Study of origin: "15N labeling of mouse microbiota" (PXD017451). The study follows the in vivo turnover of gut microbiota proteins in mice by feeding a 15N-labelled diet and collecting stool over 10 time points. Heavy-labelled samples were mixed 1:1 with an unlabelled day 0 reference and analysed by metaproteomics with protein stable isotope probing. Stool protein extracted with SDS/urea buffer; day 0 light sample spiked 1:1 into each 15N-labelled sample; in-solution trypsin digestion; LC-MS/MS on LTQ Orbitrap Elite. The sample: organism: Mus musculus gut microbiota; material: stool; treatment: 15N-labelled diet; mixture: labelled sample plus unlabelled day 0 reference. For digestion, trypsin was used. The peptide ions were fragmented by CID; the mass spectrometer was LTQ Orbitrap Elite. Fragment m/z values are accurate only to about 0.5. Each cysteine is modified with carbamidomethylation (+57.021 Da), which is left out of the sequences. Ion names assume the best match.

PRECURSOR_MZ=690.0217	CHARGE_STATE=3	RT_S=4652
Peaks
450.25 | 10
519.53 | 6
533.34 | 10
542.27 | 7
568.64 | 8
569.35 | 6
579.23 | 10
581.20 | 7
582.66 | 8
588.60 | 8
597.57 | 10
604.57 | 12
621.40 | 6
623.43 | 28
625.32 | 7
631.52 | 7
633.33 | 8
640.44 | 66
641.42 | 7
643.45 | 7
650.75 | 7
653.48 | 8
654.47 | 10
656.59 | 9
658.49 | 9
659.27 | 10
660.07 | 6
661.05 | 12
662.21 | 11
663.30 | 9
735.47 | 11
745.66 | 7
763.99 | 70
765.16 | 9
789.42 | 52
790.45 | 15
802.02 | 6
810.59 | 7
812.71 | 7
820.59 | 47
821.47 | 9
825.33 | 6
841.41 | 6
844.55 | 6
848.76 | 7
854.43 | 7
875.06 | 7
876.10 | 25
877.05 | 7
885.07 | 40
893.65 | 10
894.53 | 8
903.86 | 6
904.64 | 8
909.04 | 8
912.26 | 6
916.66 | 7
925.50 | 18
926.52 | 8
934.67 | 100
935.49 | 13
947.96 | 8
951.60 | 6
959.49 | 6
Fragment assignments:
ion	m/z
y4	450.25
y5 +E	579.23
y7 +PL	789.42
y11++	597.57
y13++ +IY	735.47
y14++ +G	763.99
y15++ +L	820.59
y16++ +E	885.07
y17++ +V	934.67
b5	542.27
b12++	640.44
y7 M+1	790.45
Suggested sequence: SIVELGIYPAVDPLESTSR + a sodium ion in place of a proton (+21.982 Da) (site open), probability 90%
Observed mass: 2067.043 Da